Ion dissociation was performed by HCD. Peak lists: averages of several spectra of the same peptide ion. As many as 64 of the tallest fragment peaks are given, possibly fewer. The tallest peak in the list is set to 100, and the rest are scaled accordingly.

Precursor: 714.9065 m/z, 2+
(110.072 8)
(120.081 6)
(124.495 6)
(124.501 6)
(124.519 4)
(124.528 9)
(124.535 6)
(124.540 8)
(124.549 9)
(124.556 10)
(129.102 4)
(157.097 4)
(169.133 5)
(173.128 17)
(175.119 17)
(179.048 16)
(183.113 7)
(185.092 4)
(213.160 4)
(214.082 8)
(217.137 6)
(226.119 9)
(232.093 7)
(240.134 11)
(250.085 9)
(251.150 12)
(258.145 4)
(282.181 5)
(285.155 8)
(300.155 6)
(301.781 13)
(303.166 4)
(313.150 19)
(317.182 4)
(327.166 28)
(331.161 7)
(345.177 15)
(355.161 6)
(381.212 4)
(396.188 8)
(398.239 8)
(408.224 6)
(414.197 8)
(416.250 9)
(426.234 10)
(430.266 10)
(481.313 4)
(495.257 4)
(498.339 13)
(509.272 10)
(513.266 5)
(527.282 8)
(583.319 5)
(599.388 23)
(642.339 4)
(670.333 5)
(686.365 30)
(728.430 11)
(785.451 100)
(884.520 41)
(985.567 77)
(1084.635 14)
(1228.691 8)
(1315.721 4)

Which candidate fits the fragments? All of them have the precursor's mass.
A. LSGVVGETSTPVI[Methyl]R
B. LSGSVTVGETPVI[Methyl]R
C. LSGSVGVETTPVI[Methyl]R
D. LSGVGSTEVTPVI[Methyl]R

B (LSGSVTVGETPVI[Methyl]R). Compare the matched b and y ions: 7 for A, 12 for B, 9 for C and 6 for D.

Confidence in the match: 0.99
Ions assigned:
y7: 785.451
y9: 985.567
y8: 884.520
b4-18: 327.166
y5: 599.388
y1: 175.119
a2: 173.128
b4: 345.177
y10: 1084.635
y4: 498.339
b3-18: 240.134
y6: 728.430
b5-18: 426.234
y12: 1228.691
internal-SGS-18: 214.082
b6-18: 527.282
b2-18: 183.113
internal-SGSV: 331.161
internal-SGS: 232.093
internal-VG-28: 129.102
y4-17: 481.313
a4: 317.182
b3: 258.145
y13: 1315.721
internal-VG: 157.097